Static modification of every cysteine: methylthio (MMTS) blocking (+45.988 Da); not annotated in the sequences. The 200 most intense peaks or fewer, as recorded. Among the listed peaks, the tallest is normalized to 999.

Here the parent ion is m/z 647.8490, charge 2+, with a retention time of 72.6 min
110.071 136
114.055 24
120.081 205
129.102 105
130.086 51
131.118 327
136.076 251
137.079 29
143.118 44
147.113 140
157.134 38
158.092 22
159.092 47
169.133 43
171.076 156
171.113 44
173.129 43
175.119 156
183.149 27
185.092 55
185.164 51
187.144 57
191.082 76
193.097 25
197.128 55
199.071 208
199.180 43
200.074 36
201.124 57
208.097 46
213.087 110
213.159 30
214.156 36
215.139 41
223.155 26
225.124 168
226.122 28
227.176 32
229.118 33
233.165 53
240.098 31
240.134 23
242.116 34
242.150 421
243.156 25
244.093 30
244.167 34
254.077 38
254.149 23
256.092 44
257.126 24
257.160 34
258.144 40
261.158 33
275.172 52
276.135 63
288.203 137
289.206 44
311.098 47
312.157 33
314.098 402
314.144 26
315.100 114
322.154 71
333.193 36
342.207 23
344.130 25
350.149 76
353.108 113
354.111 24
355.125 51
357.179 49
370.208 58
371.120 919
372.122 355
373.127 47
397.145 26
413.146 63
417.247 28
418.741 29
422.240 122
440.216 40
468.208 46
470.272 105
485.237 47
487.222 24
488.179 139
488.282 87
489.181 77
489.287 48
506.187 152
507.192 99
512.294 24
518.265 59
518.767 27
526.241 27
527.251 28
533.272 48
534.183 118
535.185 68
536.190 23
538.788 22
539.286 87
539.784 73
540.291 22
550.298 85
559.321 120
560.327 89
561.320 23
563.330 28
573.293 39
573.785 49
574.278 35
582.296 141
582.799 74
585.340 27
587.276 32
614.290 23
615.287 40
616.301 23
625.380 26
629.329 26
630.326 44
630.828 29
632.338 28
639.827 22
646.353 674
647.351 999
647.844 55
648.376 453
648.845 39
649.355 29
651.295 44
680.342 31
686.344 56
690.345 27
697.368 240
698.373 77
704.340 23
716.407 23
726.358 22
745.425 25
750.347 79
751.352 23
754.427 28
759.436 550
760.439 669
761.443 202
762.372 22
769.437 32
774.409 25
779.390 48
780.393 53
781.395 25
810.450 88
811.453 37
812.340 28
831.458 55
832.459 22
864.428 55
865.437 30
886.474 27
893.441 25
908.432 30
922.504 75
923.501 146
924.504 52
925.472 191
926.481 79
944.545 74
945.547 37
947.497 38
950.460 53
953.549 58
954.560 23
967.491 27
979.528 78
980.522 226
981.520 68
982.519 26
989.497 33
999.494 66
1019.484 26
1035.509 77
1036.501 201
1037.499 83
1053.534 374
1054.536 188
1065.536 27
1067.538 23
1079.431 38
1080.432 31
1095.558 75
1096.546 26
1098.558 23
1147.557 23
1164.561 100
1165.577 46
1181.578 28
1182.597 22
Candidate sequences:
* LQQDIFQFQK: 99%
Calculated mass: 1293.6717 Da; Mass error: +9.0 ppm; Share of listed intensity explained: 22%; Bonds covered: 8 of 9; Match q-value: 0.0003; Observed mass: 1293.683 Da
Peak labels: 120.081 F immonium, 129.102 y(1)-H2O, 130.086 y(1)-NH3, 147.113 y(1), 214.156 a(2), 225.124 b(2)-NH3, 242.150 b(2), 243.156 b(2) M+1, 257.160 y(2)-H2O, 258.144 y(2)-NH3, 275.172 y(2), 357.179 QDI internal, 370.208 b(3), 422.240 y(3), 468.208 b(4)-NH3, 485.237 b(4), 518.265 y(8)-H2O++, 518.767 y(8)-H2O++ M+1, 533.272 y(4)-NH3, 550.298 y(4), 582.296 y(9)-H2O++, 582.799 y(9)-H2O++ M+1, 647.844 prec++, 680.342 y(5)-NH3, 697.368 y(5), 698.373 y(5) M+1, 810.450 y(6), 811.453 y(6) M+1, 925.472 y(7), 926.481 y(7) M+1, 1036.501 y(8)-NH3, 1037.499 y(8)-NH3 M+1, 1053.534 y(8), 1054.536 y(8) M+1, 1164.561 y(9)-NH3
Likely co-fragmented peptide: TPVDDWIPPTR/2 at m/z 648.83, with 175.119 y(1), 470.272 y(4), 769.437 y(6), 999.494 y(8), 1098.558 y(9)

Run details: Biological source: Rattus norvegicus. Protein digestion was performed with trypsin. Mass spectrometer: Orbitrap Exploris 480. Fragmentation method: HCD.